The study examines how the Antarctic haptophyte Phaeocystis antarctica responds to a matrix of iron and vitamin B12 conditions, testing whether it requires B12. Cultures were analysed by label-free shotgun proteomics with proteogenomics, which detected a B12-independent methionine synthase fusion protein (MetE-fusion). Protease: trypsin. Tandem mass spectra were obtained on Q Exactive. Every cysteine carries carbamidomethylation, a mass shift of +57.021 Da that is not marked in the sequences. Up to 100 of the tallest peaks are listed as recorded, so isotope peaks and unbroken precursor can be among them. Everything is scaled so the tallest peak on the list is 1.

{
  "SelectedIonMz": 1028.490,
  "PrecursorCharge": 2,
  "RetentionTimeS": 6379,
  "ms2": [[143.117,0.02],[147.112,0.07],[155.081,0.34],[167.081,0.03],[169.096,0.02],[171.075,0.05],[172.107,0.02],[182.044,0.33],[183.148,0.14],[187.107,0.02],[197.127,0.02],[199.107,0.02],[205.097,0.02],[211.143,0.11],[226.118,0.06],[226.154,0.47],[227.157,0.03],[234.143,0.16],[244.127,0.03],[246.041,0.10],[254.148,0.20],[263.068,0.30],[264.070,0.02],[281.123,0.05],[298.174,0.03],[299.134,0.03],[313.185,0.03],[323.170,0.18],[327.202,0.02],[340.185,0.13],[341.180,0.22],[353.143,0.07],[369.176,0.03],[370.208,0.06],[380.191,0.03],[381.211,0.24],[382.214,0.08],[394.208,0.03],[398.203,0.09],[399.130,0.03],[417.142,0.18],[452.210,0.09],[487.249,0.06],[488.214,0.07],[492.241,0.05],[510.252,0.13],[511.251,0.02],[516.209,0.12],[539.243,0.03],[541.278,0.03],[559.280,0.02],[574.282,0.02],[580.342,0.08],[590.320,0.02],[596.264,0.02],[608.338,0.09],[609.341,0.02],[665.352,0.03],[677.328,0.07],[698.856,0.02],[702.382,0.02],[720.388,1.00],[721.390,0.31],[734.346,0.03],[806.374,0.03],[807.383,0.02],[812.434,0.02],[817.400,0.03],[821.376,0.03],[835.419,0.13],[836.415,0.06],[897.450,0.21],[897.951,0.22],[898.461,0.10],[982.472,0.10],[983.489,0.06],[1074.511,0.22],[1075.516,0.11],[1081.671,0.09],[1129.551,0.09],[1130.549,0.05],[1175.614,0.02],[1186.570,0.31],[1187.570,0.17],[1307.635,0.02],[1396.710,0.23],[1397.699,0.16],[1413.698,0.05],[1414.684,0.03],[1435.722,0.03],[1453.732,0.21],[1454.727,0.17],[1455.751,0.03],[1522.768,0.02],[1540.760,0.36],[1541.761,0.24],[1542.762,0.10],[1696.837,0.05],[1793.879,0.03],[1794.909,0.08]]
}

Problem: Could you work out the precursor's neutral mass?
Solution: Neutral mass = 2 × (m/z − 1.00728) = 2054.965 Da.

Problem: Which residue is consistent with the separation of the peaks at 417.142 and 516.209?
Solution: The peaks are 99.067 apart, matching valine (V) with residue mass 99.068.

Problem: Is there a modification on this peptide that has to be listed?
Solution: Yes (oxidation on M2).

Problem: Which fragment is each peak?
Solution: 720.388 [y6]; 1540.760 [y14]; 155.081 [int(PG)]; 721.390 [y6 13C]; 1186.570 [y10]; 263.068 [b2]; 1541.761 [y14 13C]; 381.211 [y3]; 1396.710 [y12]; 341.180 [int(PGVS)]; 897.951 [y17++ 13C]; 897.450 [y17++]; 1453.732 [y13]; 254.148 [int(PGV)]; 417.142 [b4]; 1187.570 [y10 13C]; 1454.727 [y13 13C]; 234.143 [y2]; 183.148 [int(PI-CO)]; 510.252 [y4]; 835.419 [y7]; 340.185 [int(PLE)]; 516.209 [b5]; 211.143 [int(PI)]; 1542.762 [y14 13C2]; 898.461 [y17++ 13C2]; 1129.551 [y9]; 452.210 [b5-CH4SO]; 398.203 [int(PGVSG)]; 382.214 [y3 13C]; 353.143 [b4-CH4SO]; 488.214 [a5]; 677.328 [int(PIGFFD)]; 147.112 [y1]; 487.249 [int(PLEF)]; 226.118 [int(GVS-H2O)]; 1696.837 [y16]; 492.241 [y4-H2O]; 1130.549 [y9 13C]; 244.127 [int(GVS)]; 539.243 [b6-CH4SO]; 817.400 [y7-H2O]; 399.130 [b4-H2O]; 1435.722 [y13-H2O]; 169.096 [int(VS-H2O)]; 511.251 [y4 13C]; 187.107 [int(VS)]; 574.282 [int(PLEFS)]; 264.070 [b2 13C]; 205.097 [int(GF)]; 702.382 [y6-H2O]; 698.856 [y12++]; 596.264 [b7-CH4SO]

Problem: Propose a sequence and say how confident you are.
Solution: DM(+15.99)PGVSGPIGFFDPLEFSK
Chance of being right: 0.99

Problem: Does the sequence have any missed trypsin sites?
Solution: Missed cleavages: none.

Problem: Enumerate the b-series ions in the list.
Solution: b2, b4 and b5.

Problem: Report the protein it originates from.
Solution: Uncharacterized protein (PANT1444_LOCUS16800, A0A7S0F3J5), residues 52 to 70.

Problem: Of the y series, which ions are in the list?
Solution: y1, y2, y3, y4, y6, y7, y9, y10, y12, y13, y14, y16 and y17.